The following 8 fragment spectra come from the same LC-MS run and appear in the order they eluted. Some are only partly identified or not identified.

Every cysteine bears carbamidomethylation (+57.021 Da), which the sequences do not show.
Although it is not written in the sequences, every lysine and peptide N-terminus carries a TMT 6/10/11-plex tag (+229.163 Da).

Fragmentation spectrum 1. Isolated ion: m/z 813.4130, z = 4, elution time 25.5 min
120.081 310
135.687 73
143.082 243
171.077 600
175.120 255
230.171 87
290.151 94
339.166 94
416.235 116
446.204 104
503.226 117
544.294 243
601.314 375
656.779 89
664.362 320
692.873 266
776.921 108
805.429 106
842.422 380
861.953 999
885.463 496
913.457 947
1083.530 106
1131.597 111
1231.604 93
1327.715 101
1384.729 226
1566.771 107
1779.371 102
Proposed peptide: GEQGPSGAP[Oxidation]GFQGLP[Oxidation]GPAGPVGEAGKP[Oxidation]GDR
Estimated confidence: 0.40
Runners-up: other, 0.60
Measured neutral mass: 3249.623 Da
Explained peaks: 120.081 is Imm-F; 143.082 is internal P[Oxidation]G-CO; 171.077 is internal P[Oxidation]G; 175.120 is y1; 230.171 is cleaved tag; 339.166 is internal P[Oxidation]GPA; 416.235 is b2; 446.204 is internal P[Oxidation]GFQ; 503.226 is internal P[Oxidation]GFQG; 544.294 is b3; 601.314 is b4; 664.362 is y11^2+; 692.873 is y12^2+; 776.921 is y14^2+; 805.429 is y15^2+; 842.422 is b7; 861.953 is y16^2+; 885.463 is a8; 913.457 is b8; 1083.530 is b10; 1131.597 is y9; 1327.715 is y11; 1384.729 is y12

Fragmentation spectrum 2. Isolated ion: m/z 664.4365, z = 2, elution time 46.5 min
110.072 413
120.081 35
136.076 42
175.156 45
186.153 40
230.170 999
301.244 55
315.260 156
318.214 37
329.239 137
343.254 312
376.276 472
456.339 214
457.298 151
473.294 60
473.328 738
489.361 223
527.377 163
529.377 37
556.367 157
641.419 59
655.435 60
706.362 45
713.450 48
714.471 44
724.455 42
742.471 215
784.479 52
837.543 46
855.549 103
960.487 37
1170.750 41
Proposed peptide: LLANTLPK
Estimated confidence: 0.99
Mods: only the fixed ones | Elemental formula: C56[13C]8H112N12[15N]2O15 | Theoretical neutral mass: 1326.8641 Da | Measured neutral mass: 1326.858 Da
Explained peaks: 230.170 is cleaved tag; 315.260 is a1; 343.254 is b1; 376.276 is y1; 456.339 is b2; 473.328 is y2; 527.377 is b3; 641.419 is b4; 655.435 is prec-H2O^2+; 714.471 is a5; 724.455 is b5-H2O; 742.471 is b5; 784.479 is y5-NH3; 837.543 is b6-H2O; 855.549 is b6

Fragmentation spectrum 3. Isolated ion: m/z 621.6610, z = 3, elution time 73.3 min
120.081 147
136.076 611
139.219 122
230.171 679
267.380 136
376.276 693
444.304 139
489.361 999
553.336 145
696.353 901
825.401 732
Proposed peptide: FGFDEVDNGYLK via the M+1 peak
Estimated confidence: 0.90
Mods: only the fixed ones | Elemental formula: C81[13C]8H130N16[15N]2O25 | Theoretical neutral mass: 1860.9664 Da | Measured neutral mass: 1861.961 Da (M+1 peak)
Explained peaks: 120.081 is Imm-F; 136.076 is Imm-Y; 230.171 is cleaved tag; 376.276 is y1; 489.361 is y2; 553.336 is a3; 696.353 is b4; 825.401 is b5

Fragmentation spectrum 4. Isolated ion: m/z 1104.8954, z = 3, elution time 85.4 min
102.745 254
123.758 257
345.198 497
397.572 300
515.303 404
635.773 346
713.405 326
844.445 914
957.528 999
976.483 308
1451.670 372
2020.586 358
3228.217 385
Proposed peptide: N[Deamidated]GLPTMIPIPNNNAALGTSTEMSQNDIIR
Estimated confidence: 0.90
Mods: deamidation on N1 | Elemental formula: C137[13C]4H235N38[15N]O48S2 | Theoretical neutral mass: 3311.6693 Da | Measured neutral mass: 3311.664 Da
Explained peaks: 345.198 is b1; 515.303 is b3; 713.405 is b5; 844.445 is b6; 957.528 is b7; 976.483 is y8; 1451.670 is y13

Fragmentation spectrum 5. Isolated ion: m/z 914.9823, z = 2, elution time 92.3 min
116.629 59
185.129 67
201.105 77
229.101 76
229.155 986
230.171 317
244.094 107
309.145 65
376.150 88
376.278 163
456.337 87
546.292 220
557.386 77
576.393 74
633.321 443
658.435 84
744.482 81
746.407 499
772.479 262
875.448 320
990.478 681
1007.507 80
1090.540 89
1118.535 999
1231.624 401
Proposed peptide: MQGSLEDQIIAANPL
Estimated confidence: 0.99
Mods: only the fixed ones | Elemental formula: C76[13C]4H134N19[15N]O26S | Theoretical neutral mass: 1827.9603 Da | Measured neutral mass: 1827.950 Da
Explained peaks: 185.129 is internal IA; 229.155 is y2; 230.171 is cleaved tag; 244.094 is internal DQ; 546.292 is b3; 633.321 is b4; 746.407 is b5; 875.448 is b6; 990.478 is b7; 1090.540 is a8; 1118.535 is b8; 1231.624 is b9

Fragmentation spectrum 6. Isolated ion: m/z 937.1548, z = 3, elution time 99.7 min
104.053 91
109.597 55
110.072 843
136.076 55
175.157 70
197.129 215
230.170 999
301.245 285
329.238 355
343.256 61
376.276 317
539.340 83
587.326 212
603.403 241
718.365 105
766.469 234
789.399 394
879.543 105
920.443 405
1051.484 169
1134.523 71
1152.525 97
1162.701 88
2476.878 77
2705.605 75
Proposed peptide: IEDMAMMTHLNEPSVLYNLK via the M+2 peak
Estimated confidence: 0.98
Mods: only the fixed ones | Elemental formula: C118[13C]8H205N27[15N]2O36S3 | Theoretical neutral mass: 2806.4473 Da | Measured neutral mass: 2808.443 Da (M+2 peak)
Explained peaks: 104.053 is Imm-M; 110.072 is Imm-H; 136.076 is Imm-Y; 230.170 is cleaved tag; 343.256 is b1; 376.276 is y1; 587.326 is b3; 603.403 is y3; 718.365 is b4; 766.469 is y4; 789.399 is b5; 879.543 is y5; 920.443 is b6; 1051.484 is b7; 1134.523 is b8-H2O; 1152.525 is b8; 1162.701 is y8

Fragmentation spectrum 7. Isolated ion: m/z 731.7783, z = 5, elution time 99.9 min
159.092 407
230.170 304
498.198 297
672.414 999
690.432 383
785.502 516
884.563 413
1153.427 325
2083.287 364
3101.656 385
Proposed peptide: LVTEIVQNGDDFTWTQYYPNNHVVTNK via the M+1 peak
Estimated confidence: 0.50
Runners-up: LVTEIVQN[Deamidated]GDDFTWTQYYPNNHVVTNK, 0.05; other, 0.45
The 1 Da shift has two readings: isotope or deamidation.
Measured neutral mass: 3653.855 Da (M+1 peak)
Explained peaks for the leading candidate: 159.092 is Imm-W; 230.170 is cleaved tag; 672.414 is b4; 690.432 is y4; 785.502 is b5; 884.563 is b6

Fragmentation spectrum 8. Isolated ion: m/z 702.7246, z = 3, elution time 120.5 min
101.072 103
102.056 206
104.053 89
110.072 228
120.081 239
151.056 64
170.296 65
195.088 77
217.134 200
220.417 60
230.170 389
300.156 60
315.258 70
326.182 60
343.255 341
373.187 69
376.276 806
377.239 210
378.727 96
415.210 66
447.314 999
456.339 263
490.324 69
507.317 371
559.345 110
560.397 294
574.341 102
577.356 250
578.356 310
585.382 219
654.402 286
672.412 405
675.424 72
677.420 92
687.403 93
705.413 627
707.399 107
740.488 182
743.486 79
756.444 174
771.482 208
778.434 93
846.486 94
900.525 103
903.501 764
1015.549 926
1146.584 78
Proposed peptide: LLESVEDMLGNDIAK via the M+1 peak
Estimated confidence: 0.99
Mods: only the fixed ones | Elemental formula: C86[13C]8H159N19[15N]2O30S | Theoretical neutral mass: 2104.1492 Da | Measured neutral mass: 2105.152 Da (M+1 peak)
Explained peaks: 102.056 is Imm-E; 104.053 is Imm-M; 230.170 is cleaved tag; 300.156 is internal DIA; 315.258 is a1; 343.255 is b1; 376.276 is y1; 447.314 is y2; 456.339 is b2; 560.397 is y3; 585.382 is b3; 654.402 is b4-H2O; 672.412 is b4; 675.424 is y4; 743.486 is a5; 771.482 is b5; 846.486 is y6; 900.525 is b6; 1015.549 is b7; 1146.584 is b8

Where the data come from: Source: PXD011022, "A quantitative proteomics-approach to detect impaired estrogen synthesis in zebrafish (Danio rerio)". Organism of origin: Danio rerio. Tissue homogenized in urea/thiourea/CHAPS/TEAB; TCEP reduction, iodoacetamide alkylation, overnight trypsin digestion; TMT-6plex labelling and pooling; nanoLC gradient 5–95% acetonitrile, data-dependent acquisition on Q Exactive. Sample details: material: liver; time: 21 days exposure. Digestion of the proteins employed trypsin. MS/MS acquired on Q Exactive.